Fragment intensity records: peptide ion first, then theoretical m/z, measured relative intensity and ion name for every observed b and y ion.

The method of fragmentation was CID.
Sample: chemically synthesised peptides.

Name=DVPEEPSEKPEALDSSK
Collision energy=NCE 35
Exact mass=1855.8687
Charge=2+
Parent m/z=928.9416
# Product m/z	rel_int	annotation
312.155	1	b3
321.177	24	y3
436.204	13	y4
441.198	3	b4
487.761	1	y9(2+)
549.288	6	y5
552.283	3	y10(2+)
570.241	15	b5
595.799	3	y11(2+)
620.325	18	y6
644.325	61	y12(2+)
654.801	2	b12(2+)
667.293	1	b6
708.846	68	y13(2+)
711.343	1	b13(2+)
749.368	4	y7
754.325	2	b7
768.857	1	b14(2+)
773.368	5	y14(2+)
821.894	1000	y15(2+)
846.420	110	y8
871.428	225	y16(2+)
883.368	15	b8
974.515	49	y9
1011.463	5	b9
1103.558	8	y10
1108.516	1	b10
1190.590	10	y11
1237.558	7	b11
1287.643	254	y12
1308.595	5	b12
1416.685	17	y13
1421.679	11	b13
1536.706	32	b14
1545.728	5	y14
1623.738	3	b15
1642.781	13	y15
1710.771	4	b16

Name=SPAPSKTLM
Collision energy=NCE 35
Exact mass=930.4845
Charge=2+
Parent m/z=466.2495
# Product m/z	rel_int	annotation
150.058	123	y1
185.092	257	b2
256.129	442	b3
263.142	34	y2
284.658	2	b6(2+)
335.182	14	b7(2+)
338.689	188	y6(2+)
353.182	16	b4
364.190	16	y3
374.207	605	y7(2+)
391.724	183	b8(2+)
422.733	246	y8(2+)
440.214	18	b5
492.285	14	y4
568.309	46	b6
579.317	91	y5
669.357	60	b7
676.370	1000	y6
747.407	301	y7
782.441	343	b8
844.460	2	y8

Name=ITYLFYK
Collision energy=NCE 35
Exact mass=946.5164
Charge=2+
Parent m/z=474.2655
# Product m/z	rel_int	annotation
147.113	6	y1
215.139	269	b2
310.176	29	y2
367.200	23	y5(2+)
378.202	14	b3
417.723	13	y6(2+)
457.245	55	y3
491.286	16	b4
570.329	88	y4
638.355	13	b5
733.392	1000	y5
801.418	13	b6
834.440	214	y6

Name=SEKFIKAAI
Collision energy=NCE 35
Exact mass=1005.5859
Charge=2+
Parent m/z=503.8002
# Product m/z	rel_int	annotation
203.139	78	y2
217.082	134	b2
258.181	16	y5(2+)
274.176	49	y3
303.168	10	b5(2+)
345.177	89	b3
367.216	49	b6(2+)
395.763	1000	y7(2+)
402.271	340	y4
402.734	340	b7(2+)
438.253	489	b8(2+)
460.284	104	y8(2+)
492.245	244	b4
515.355	284	y5
605.329	452	b5
662.424	714	y6
733.424	147	b6
790.519	252	y7
804.461	162	b7
875.499	116	b8

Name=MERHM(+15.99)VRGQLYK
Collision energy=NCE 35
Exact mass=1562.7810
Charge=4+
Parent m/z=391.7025
# Product m/z	rel_int	annotation
147.113	20	y1
185.422	5	b4(3+)
209.099	5	b3(2+)
212.134	1	y3(2+)
234.433	6	b5(3+)
255.485	4	y6(3+)
261.090	36	b2
267.456	3	b6(3+)
276.163	5	y4(2+)
277.629	115	b4(2+)
288.508	1	y7(3+)
310.176	36	y2
319.490	16	b7(3+)
337.520	28	y8(3+)
338.497	16	b8(3+)
351.147	46	b5(2+)
381.183	55	b9(3+)
383.206	279	y9(3+)
400.681	8	b6(2+)
417.191	17	b3
418.878	48	b10(3+)
423.260	15	y3
432.259	112	y7(2+)
435.240	391	y10(3+)
478.254	674	y11(3+)
478.731	1000	b7(2+)
505.776	124	y8(2+)
507.242	22	b8(2+)
551.319	4	y4
554.250	38	b4
571.271	92	b9(2+)
574.306	23	y9(2+)
608.340	4	y5
627.813	319	b10(2+)
701.286	6	b5
709.345	3	b11(2+)
800.354	1	b6

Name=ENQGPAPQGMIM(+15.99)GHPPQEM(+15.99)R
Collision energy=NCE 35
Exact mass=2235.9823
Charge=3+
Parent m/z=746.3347
# Product m/z	rel_int	annotation
226.102	18	y3(2+)
244.093	8	b2
290.131	1	y4(2+)
322.154	6	y2
338.658	1	y5(2+)
372.151	19	b3
387.184	6	y6(2+)
429.173	15	b4
451.197	4	y3
484.224	24	y8(2+)
526.226	9	b5
557.742	29	y9(2+)
579.255	117	y4
597.263	23	b6
614.284	47	y10(2+)
676.308	10	y5
679.804	34	y11(2+)
694.315	4	b7
708.315	129	y12(2+)
772.344	14	y13(2+)
773.361	32	y6
781.348	1	b15(2+)
820.871	1000	y14(2+)
829.874	9	b16(2+)
856.389	29	y15(2+)
879.396	4	b9
904.916	451	y16(2+)
910.420	8	y7
933.426	439	y17(2+)
967.441	6	y8
997.456	52	y18(2+)
1010.436	1	b10
1054.477	2	y19(2+)
1123.520	2	b11
1270.555	2	b12
1464.636	1	b14
1640.734	1	y14

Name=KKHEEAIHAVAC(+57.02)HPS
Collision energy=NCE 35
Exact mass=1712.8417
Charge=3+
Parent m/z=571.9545
# Product m/z	rel_int	annotation
203.103	168	y2
257.197	89	b2
326.674	24	b5(2+)
335.652	10	y6(2+)
340.162	86	y3
394.256	10	b3
418.735	90	b7(2+)
439.701	252	y8(2+)
487.264	753	b8(2+)
496.243	37	y9(2+)
500.192	88	y4
522.783	420	b9(2+)
531.761	238	y10(2+)
596.282	24	y11(2+)
607.836	9	b11(2+)
652.341	157	b5
660.804	78	y12(2+)
670.298	333	y6
687.851	250	b12(2+)
723.378	81	b6
729.333	1000	y13(2+)
741.335	424	y7
756.380	927	b13(2+)
793.381	527	y14(2+)
836.462	136	b7
878.394	73	y8
1062.515	16	y10
1320.600	8	y12

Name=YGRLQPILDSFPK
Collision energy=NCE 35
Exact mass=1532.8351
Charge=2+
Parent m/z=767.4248
# Product m/z	rel_int	annotation
221.092	1	b2
244.166	244	y2
358.198	1	b6(2+)
377.193	27	b3
391.234	44	y3
414.740	9	b7(2+)
458.761	3	y8(2+)
471.282	24	b8(2+)
478.266	502	y4
490.277	22	b4
522.790	7	y9(2+)
528.795	13	b9(2+)
572.311	25	b10(2+)
579.332	1	y10(2+)
593.293	109	y5
618.336	254	b5
657.382	9	y11(2+)
685.893	10	y12(2+)
694.372	11	b12(2+)
706.377	69	y6
715.389	20	b6
819.461	8	y7
828.473	105	b7
916.514	252	y8
941.557	147	b8
1044.572	19	y9
1056.584	1000	b9
1143.616	129	b10
1157.656	54	y10
1290.684	801	b11

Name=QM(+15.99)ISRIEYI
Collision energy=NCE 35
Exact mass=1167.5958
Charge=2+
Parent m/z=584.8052
# Product m/z	rel_int	annotation
276.101	62	b2
295.165	358	y2
347.200	9	y5(2+)
373.205	52	b6(2+)
389.185	28	b3
424.208	72	y3
437.726	74	b7(2+)
447.258	63	y7(2+)
476.217	82	b4
519.258	1000	b8(2+)
537.292	49	y4
632.318	21	b5
693.393	86	y5
745.403	40	b6
780.425	126	y6
874.445	166	b7
893.509	152	y7
1037.508	34	b8
1040.544	7	y8

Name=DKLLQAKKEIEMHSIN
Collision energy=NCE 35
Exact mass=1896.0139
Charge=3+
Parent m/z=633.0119
# Product m/z	rel_int	annotation
244.129	77	b2
246.145	26	y2
301.142	3	y5(2+)
333.177	15	y3
335.200	5	b6(2+)
357.213	77	b3
399.248	13	b7(2+)
422.205	14	y7(2+)
463.295	94	b8(2+)
470.236	116	y4
470.297	116	b4
527.816	118	b9(2+)
584.358	212	b10(2+)
598.356	105	b5
601.276	101	y5
648.880	134	b11(2+)
650.340	44	y11(2+)
669.393	48	b6
714.369	143	y12(2+)
714.400	143	b12(2+)
730.319	73	y6
770.911	389	y13(2+)
782.929	371	b13(2+)
797.488	89	b7
826.445	542	b14(2+)
827.453	1000	y14(2+)
843.403	75	y7
882.987	876	b15(2+)
891.501	22	y15(2+)
925.583	24	b8
972.445	59	y8
1054.625	17	b9
1100.541	21	y9
1167.710	12	b10
1228.635	3	y10
1296.752	7	b11
1299.673	3	y11
1427.731	3	y12
1427.793	3	b12

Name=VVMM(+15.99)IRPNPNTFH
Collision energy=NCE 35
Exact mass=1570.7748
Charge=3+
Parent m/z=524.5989
# Product m/z	rel_int	annotation
152.076	1	y2(2+)
156.077	46	y1
199.144	575	b2
303.145	31	y2
308.148	62	y5(2+)
330.185	67	b3
365.169	14	y6(2+)
373.706	378	b6(2+)
404.193	34	y3
422.233	29	b7(2+)
477.220	177	b4
479.254	123	b8(2+)
491.746	704	y8(2+)
518.236	59	y4
527.780	6	b9(2+)
548.288	538	y9(2+)
590.304	137	b5
615.289	113	y5
621.806	1000	y10(2+)
635.326	30	b11(2+)
708.860	55	b12(2+)
729.331	49	y6
746.405	87	b6
826.384	226	y7
843.458	7	b7
957.501	17	b8
982.485	5	y8
1054.554	2	b9

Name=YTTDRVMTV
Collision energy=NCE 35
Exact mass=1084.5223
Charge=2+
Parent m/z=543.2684
# Product m/z	rel_int	annotation
219.134	370	y2
265.118	200	b2
303.176	22	y5(2+)
319.151	3	b5(2+)
350.174	85	y3
360.689	17	y6(2+)
366.166	7	b3
411.213	61	y7(2+)
434.205	99	b7(2+)
449.243	89	y4
461.737	96	y8(2+)
481.193	62	b4
484.729	1000	b8(2+)
605.344	26	y5
637.294	62	b5
720.371	75	y6
736.362	165	b6
821.419	627	y7
867.403	805	b7
922.466	40	y8
968.451	102	b8

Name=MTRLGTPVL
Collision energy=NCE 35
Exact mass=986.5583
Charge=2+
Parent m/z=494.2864
# Product m/z	rel_int	annotation
231.170	12	y2
233.095	14	b2
251.644	1	b4(2+)
328.223	350	y3
378.242	9	y7(2+)
379.205	240	b7(2+)
389.197	36	b3
428.739	1000	b8(2+)
428.766	1000	y8(2+)
429.271	1000	y4
502.281	28	b4
559.302	69	b5
599.376	25	y6
660.350	525	b6
755.477	45	y7
757.403	4	b7
856.471	230	b8
856.525	230	y8